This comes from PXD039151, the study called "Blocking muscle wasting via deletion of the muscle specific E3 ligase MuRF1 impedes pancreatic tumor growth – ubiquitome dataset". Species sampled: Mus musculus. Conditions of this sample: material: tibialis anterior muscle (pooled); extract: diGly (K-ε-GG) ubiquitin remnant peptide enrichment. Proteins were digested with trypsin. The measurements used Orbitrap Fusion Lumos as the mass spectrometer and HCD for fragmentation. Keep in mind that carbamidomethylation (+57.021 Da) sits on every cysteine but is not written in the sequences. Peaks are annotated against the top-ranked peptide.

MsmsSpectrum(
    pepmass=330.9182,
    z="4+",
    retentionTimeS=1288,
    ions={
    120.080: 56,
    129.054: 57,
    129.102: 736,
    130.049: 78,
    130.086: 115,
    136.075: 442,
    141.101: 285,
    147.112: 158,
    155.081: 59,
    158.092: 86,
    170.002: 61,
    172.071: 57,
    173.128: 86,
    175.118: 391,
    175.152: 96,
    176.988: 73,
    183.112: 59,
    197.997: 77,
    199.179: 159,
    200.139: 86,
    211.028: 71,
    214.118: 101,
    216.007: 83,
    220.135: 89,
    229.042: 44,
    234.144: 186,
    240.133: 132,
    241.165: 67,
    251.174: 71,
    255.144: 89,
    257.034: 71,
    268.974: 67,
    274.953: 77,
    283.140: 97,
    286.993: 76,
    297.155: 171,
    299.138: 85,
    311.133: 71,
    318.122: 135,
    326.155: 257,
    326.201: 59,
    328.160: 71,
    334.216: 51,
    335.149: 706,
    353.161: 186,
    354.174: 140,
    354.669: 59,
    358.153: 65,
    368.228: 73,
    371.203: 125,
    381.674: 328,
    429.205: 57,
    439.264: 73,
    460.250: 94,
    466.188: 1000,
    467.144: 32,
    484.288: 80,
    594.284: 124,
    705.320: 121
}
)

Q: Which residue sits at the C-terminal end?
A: R, that is, arginine.

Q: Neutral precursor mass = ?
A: Neutral mass: 1319.644 Da; formula: (m/z − 1.00728) × 4.

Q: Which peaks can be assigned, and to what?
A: 175.118 y1, 335.149 y2, 466.188 y3, 354.669 y4++, 200.139 b2, 371.203 b4, 484.288 b5, 158.092 y1-NH3, 318.122 y2-NH3, 183.112 b2-NH3, 240.133 b3-NH3, 120.080 b3-H2O++, 354.174 b4-NH3

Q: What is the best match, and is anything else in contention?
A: AKGNLEK(gg)MCR
Confidence in the match: very likely, 95%

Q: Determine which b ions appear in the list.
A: b2, b4 and b5.